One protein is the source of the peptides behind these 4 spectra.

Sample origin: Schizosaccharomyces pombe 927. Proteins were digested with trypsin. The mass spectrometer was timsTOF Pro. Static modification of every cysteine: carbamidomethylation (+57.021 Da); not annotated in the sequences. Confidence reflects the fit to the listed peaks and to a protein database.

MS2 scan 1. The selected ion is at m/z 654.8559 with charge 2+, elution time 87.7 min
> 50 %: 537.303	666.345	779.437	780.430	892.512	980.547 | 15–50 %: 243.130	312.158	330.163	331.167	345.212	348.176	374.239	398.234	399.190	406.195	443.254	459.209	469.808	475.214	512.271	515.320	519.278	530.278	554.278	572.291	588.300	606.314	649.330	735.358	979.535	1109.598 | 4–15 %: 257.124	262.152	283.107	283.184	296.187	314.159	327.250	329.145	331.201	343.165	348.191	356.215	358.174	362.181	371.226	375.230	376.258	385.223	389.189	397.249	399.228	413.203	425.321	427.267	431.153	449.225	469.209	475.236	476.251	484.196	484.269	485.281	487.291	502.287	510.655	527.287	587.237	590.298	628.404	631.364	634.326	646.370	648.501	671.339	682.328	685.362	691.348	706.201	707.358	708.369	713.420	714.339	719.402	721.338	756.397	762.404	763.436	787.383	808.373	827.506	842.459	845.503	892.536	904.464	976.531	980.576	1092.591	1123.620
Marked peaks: 374.239 [y3]; 537.303 [y4]; 666.345 [y5]; 779.437 [y6]; 892.512 [y7]; 979.535 [y8]; 330.163 [b3]; 530.278 [b5]; 649.330 [y5-NH3]; 762.404 [y6-NH3]; 312.158 [b3-H2O]; 399.190 [b4-H2O]; 512.271 [b5-H2O]; 502.287 [a5]; 356.215 [LIE internal]; 406.195 [IEY internal]; 519.278 [LIEY internal]
Candidate: SLESLIEYINK
Probability correct: 99%

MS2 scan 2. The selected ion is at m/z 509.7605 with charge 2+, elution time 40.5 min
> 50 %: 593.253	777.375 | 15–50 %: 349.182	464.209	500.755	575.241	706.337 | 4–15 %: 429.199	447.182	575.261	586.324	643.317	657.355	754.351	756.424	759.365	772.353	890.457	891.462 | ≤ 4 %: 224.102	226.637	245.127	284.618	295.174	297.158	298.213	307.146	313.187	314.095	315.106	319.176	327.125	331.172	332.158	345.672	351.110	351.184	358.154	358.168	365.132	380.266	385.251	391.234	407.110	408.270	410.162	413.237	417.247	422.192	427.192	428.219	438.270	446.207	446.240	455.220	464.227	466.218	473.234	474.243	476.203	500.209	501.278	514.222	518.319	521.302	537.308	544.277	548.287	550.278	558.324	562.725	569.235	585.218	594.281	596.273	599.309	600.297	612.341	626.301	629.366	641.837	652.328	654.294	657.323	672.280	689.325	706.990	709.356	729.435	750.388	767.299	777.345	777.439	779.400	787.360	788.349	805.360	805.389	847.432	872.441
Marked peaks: 349.182 [y3]; 464.209 [y4]; 593.253 [y5]; 706.337 [y6]; 777.375 [y7]; 890.457 [y8]; 313.187 [b3]; 245.127 [y2-NH3]; 331.172 [y3-H2O]; 332.158 [y3-NH3]; 447.182 [y4-NH3]; 575.241 [y5-H2O]; 759.365 [y7-H2O]; 872.441 [y8-H2O]; 295.174 [b3-H2O]; 537.308 [b5-H2O]; 652.328 [b6-H2O]; 500.755 [precursor-H2O^2+]; 298.213 [LAL internal]; 429.199 [ALED internal]
Candidate: QLALEDSSR
Probability correct: 99%

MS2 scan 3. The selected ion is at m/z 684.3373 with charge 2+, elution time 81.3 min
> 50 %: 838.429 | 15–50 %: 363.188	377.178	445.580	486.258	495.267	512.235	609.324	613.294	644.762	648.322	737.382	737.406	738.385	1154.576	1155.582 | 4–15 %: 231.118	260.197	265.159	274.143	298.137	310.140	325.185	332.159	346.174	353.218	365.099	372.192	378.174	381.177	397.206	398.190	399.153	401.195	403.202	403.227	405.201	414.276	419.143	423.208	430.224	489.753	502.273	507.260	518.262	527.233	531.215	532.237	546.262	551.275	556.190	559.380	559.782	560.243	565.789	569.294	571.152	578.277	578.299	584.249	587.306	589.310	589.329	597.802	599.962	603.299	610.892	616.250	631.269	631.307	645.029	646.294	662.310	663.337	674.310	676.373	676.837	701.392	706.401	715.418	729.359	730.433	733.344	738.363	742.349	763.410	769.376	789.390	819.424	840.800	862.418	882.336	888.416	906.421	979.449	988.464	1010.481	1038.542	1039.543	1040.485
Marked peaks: 363.188 [y3]; 609.324 [y5]; 737.382 [y6]; 838.429 [y7]; 1038.542 [y9]; 906.421 [b8]; 399.153 [b4-H2O]; 512.235 [b5-H2O]; 888.416 [b8-H2O]; 988.464 [b9-NH3]
Candidate: DVDSLTQFVSEK
Probability correct: 99%

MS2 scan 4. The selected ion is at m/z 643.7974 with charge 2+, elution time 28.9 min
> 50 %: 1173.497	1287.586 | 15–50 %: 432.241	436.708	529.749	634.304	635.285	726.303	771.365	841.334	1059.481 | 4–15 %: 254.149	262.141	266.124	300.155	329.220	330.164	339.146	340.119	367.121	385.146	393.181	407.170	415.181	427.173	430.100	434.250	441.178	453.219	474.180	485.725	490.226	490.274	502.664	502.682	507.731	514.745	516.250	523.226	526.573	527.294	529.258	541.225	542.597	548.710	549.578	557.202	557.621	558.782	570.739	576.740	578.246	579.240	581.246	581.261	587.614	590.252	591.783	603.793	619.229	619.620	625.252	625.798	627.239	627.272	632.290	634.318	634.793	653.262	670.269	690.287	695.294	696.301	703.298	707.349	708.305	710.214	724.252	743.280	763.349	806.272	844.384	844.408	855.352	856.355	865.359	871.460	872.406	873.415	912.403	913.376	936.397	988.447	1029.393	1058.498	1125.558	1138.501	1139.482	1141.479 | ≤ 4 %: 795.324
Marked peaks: 262.141 [y2]; 432.241 [y4]; 634.304 [y6]; 771.365 [y7]; 872.406 [y8]; 436.708 [y8^2+]; 529.749 [y10^2+]; 1173.497 [y11]; 300.155 [b3]; 415.181 [b4]; 855.352 [b8]; 570.739 [b11^2+]; 529.258 [y5-H2O]; 578.246 [y11-H2O^2+]; 936.397 [b9-H2O]; 634.793 [precursor-H2O^2+]; 635.285 [precursor-NH3^2+]; 856.355 [b8 M+1]
Candidate: IDADTHSDVADK
Probability correct: 99%

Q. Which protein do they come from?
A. Protein disulfide-isomerase C17H9.14c (SPAC17H9.14c, O13811).

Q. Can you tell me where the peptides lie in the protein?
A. IDADTHSDVADK (79-90), DVDSLTQFVSEK (117-128), SLESLIEYINK (237-247), QLALEDSSR (293-301).

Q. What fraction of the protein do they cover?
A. That is 44 of 359 residues, so 12%.